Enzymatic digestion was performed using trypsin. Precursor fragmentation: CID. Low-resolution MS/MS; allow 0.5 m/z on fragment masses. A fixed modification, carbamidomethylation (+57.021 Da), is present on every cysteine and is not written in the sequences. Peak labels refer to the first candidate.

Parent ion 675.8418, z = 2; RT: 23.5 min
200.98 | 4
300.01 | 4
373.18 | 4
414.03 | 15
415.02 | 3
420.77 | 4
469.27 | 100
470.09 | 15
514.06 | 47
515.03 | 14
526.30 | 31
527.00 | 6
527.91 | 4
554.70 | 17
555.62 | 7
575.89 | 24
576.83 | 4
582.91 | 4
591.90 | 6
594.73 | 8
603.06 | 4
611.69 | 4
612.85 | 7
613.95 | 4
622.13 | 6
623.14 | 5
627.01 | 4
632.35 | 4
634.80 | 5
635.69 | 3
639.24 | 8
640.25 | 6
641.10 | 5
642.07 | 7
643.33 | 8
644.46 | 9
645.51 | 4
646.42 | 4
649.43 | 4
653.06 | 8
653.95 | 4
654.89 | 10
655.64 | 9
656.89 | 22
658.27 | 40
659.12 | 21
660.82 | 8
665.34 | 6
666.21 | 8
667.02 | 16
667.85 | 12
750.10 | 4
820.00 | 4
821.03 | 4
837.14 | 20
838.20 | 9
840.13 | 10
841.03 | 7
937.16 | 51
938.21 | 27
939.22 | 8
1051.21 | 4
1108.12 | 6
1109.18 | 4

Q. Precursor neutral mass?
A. 1349.669 Da, calculated as (m/z − 1.00728) × 2.

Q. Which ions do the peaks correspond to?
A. 514.06 is y4, 642.07 is y5, 840.13 is y7, 937.16 is y8, 469.27 is y8++, 1051.21 is y9, 526.30 is y9++, 575.89 is y10++, 200.98 is b2, 300.01 is b3, 414.03 is b4, 837.14 is b8, 415.02 is b4 13C, 515.03 is y4 13C, 838.20 is b8 13C, 841.03 is y7 13C, 938.21 is y8 13C

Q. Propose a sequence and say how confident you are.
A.
  AEVNPPTQPQNR - 99%

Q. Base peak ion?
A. The ion y8++ gives the peak at m/z 469.27; it corresponds to the last 8 residues (PPTQPQNR), charge 2+.

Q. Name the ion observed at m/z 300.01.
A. Ion: b3. m/z: 300.01. Corresponds to the first 3 residues (AEV), charge 1+.

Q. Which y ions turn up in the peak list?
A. y4, y5, y7, y8, y9 and y10.

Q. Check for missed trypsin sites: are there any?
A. None were missed.